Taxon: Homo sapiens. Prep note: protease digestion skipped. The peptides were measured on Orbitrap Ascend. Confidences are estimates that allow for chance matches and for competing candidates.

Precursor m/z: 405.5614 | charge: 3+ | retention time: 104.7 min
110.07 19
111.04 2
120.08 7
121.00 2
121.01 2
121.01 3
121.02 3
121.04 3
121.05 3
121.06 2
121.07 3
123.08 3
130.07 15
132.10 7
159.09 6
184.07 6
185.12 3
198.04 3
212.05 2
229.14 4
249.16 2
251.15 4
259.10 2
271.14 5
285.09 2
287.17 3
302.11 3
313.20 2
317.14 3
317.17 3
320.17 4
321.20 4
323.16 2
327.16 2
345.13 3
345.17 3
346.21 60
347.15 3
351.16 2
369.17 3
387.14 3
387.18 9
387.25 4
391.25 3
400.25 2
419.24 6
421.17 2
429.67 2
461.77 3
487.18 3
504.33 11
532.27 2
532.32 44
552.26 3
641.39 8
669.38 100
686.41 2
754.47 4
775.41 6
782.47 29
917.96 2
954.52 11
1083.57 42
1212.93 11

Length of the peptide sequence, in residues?
9 residues.

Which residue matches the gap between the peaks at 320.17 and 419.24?
Here the gap is 99.07, a match for valine (V) with its residue mass of 99.07.

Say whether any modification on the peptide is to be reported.
The answer is no.

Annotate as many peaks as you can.
| m/z | ion |
|---|---|
| 669.38 | b5 |
| 532.32 | b4 |
| 1083.57 | b8 |
| 782.47 | b6 |
| 110.07 | immonium H |
| 504.33 | a4 |
| 641.39 | a5 |
| 132.10 | y1 |
| 419.24 | b3 |
| 159.09 | immonium W |
| 754.47 | a6 |
| 320.17 | b2 |
| 251.15 | internal IH |
| 552.26 | internal HLWD |
| 391.25 | a3 |
| 302.11 | internal WD |

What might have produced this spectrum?
RYVIHLWDL, probability 0.99

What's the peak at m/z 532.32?
m/z 532.32 represents b4, namely the first 4 residues (RYVI), charge 1+.

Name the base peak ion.
At m/z 669.38: b5, corresponding to the first 5 residues (RYVIH), charge 1+.

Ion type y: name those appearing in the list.
y1.